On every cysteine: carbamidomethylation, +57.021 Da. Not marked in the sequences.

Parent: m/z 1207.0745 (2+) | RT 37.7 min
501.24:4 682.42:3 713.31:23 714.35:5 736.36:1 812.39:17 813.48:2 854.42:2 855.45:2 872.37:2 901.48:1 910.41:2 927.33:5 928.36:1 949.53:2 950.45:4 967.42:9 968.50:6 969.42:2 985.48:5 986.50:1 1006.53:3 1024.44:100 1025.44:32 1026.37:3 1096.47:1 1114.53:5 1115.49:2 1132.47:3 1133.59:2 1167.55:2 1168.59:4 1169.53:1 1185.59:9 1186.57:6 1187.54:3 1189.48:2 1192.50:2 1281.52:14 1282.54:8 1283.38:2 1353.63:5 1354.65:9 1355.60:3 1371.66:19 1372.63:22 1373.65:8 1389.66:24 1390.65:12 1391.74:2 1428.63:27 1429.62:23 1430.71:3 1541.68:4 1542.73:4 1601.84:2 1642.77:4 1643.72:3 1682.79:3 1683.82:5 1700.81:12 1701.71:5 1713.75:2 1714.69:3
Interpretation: GLDANTQATIFAWPDVPDGDGPR, 0.90
Formula: C106H157N29O36
Explained intensity: 87%
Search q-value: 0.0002
Annotation: 501.24 = y5, 713.31 = y7, 812.39 = y8, 927.33 = y9, 1024.44 = y10, 1281.52 = y12, 1428.63 = y13, 1541.68 = y14, 1642.77 = y15, 1713.75 = y16, 872.37 = b9, 985.48 = b10, 1132.47 = b11, 1389.66 = b13, 1601.84 = b15, 1700.81 = b16, 910.41 = y9-NH3, 1006.53 = y10-H2O, 1192.50 = y11-H2O, 682.42 = b7-H2O, 854.42 = b9-H2O, 855.45 = b9-NH3, 967.42 = b10-H2O, 1114.53 = b11-H2O, 1185.59 = b12-H2O, 1371.66 = b13-H2O, 1372.63 = b13-NH3, 1682.79 = b16-H2O, 1683.82 = b16-NH3, 714.35 = y7 iso1, 813.48 = y8 iso1, 928.36 = y9 iso1, 986.50 = b10 iso1, 1025.44 = y10 iso1, 1133.59 = b11 iso1, 1282.54 = y12 iso1, 1373.65 = b13-NH3 iso1, 1390.65 = b13 iso1, 1429.62 = y13 iso1, 1542.73 = y14 iso1, 1643.72 = y15 iso1, 1701.71 = b16 iso1

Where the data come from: Organism: Mycobacterium tuberculosis variant bovis BCG. Experimental condition: strain: BCG; material: membrane vesicles; extract: SDS-PAGE in-gel tryptic digest. Proteolytic enzyme: trypsin. For these measurements the instrument was LTQ Orbitrap Velos Pro. Fragment masses are of low resolution, good to about 0.5 m/z.